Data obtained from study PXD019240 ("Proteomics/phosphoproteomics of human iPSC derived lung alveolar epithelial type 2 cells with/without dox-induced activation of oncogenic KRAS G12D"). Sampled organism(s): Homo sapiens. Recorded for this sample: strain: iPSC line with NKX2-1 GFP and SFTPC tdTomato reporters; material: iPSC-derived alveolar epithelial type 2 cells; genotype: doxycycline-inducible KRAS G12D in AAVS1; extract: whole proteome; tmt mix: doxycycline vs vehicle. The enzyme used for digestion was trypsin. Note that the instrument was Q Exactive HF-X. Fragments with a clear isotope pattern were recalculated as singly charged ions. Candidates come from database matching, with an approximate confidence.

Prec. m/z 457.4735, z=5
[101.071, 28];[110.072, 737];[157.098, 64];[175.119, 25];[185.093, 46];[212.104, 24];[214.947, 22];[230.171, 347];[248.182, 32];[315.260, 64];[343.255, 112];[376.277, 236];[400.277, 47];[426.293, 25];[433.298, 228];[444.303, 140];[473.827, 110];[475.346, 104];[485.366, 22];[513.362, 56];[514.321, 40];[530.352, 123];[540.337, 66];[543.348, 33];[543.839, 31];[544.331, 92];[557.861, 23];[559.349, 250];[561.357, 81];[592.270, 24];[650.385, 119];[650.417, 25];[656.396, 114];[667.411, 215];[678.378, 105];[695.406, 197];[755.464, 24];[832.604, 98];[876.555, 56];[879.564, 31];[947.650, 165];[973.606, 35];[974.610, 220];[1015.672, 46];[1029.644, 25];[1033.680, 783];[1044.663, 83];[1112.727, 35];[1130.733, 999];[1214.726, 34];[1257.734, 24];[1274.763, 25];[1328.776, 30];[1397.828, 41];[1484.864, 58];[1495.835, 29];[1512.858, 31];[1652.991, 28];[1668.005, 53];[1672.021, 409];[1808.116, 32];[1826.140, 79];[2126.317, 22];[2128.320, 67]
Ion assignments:
101.071  immonium Q
157.098  a2
185.093  b2
230.171  whole tag
376.277  y1
433.298  y2
543.348  y3-H2O
544.331  y3-NH3
561.357  y3
1484.864  a11
1495.835  b11-NH3
1512.858  b11
Sequence: SPNQGK(+229.16)K(+229.16)GEGAPIQGK(+229.16)
Probability: 90%
Molecular formula: C91[13C]12H174N25[15N]3O29
Calculated monoisotopic mass: 2282.3315 Da
Precursor error: -0.2 ppm
Bond coverage: 5 of 15
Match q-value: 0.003
Source protein: Ribosome-binding protein 1 (RRBP1, Q9P2E9)
Residues: 533-548
Protein's organism: Homo sapiens
Residues the ladder does not order: S1-P2, N3-A11, P12-I13